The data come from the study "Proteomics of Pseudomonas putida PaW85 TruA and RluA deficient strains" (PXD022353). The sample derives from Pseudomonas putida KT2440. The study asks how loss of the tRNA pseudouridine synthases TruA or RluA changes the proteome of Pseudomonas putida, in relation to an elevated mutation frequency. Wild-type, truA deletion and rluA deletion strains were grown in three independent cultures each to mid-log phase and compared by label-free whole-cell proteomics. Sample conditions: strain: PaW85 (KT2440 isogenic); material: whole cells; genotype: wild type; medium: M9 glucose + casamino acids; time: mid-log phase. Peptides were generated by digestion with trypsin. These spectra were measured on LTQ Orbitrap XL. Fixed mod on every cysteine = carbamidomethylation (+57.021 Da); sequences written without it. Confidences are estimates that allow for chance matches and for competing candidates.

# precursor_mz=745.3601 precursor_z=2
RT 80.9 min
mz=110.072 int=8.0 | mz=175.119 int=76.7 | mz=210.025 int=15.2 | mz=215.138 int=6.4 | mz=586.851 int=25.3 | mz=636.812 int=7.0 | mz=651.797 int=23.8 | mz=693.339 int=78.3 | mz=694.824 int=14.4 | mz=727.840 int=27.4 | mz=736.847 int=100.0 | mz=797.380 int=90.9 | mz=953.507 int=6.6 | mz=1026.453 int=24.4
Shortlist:
  GLHRNDFIMCAR (prob. 90%)
Formula: C62H100N22O17S2
Calculated monoisotopic mass: 1488.7078 Da
Cleavages seen: 4 of 11
Protein match: Pterin-4-alpha-carbinolamine dehydratase (phhB, Q88EH2)
Protein positions: 95-106
Measured neutral mass: 1488.706 Da
Residues whose order the peaks leave open: G1-R4, N5-D6, F7-I8, M9-A11
Interpreted peaks: {"prec-NH3++": 736.85, "y6": 797.38, "b6": 693.34, "y1": 175.12, "y8": 1026.45, "y10-NH3++": 651.80, "immonium H": 110.07, "b8": 953.51}